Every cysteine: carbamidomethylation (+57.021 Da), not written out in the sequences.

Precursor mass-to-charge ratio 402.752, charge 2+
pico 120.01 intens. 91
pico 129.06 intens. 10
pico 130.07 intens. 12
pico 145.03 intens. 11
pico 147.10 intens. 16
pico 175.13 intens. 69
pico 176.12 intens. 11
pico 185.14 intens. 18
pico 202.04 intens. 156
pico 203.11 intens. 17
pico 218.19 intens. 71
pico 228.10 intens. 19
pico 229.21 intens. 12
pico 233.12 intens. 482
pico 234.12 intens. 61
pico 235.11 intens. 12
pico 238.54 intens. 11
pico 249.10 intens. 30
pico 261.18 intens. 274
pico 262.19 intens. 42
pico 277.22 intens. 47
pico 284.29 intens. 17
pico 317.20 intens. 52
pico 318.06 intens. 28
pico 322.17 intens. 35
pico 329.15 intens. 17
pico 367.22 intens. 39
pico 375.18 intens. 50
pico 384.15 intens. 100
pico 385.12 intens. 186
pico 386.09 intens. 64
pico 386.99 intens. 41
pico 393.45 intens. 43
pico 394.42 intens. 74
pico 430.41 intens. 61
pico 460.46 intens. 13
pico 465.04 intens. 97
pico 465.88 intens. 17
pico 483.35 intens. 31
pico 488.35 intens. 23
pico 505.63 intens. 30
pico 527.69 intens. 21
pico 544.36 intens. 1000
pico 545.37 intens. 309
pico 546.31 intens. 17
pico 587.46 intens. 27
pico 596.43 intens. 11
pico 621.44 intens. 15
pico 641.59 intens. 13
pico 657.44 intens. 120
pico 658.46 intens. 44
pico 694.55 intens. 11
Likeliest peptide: FLNLVAK [very high, 99%]
Chemical formula: C39H65N9O9 | Matched intensity: 61% | Neutral mass: 803.489 Da | Order taken from the database: A6-K7
Assigned peaks:
y5	544.36
a2	233.12
y5 13C	545.37
b2	261.18
y6	657.44
y2	218.19
y4	430.41
y3	317.20
b3	375.18
b5	587.46
b4	488.35

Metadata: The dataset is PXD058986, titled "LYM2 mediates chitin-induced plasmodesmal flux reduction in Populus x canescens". Sampled organism(s): Populus tremula x Populus alba. The study asks whether poplar LYM2 paralogs and PcLYM2-2 splice variants are made as proteins and bind chitin. Leaf protein extracts of soil-grown grey poplar were enriched on chitin magnetic beads, and the pull-downs were separated by SDS-PAGE, digested in-gel and analysed by LC-MS/MS; there is no control group. Experimental condition: strain: INRA 717-1B4; material: leaf; extract: chitin bead affinity pull-down, SDS-PAGE gel slice in-gel tryptic digest. Enzyme: trypsin. Tandem mass spectra were obtained on LTQ Orbitrap Velos. Fragments were measured at unit resolution, so match them within 0.5 m/z.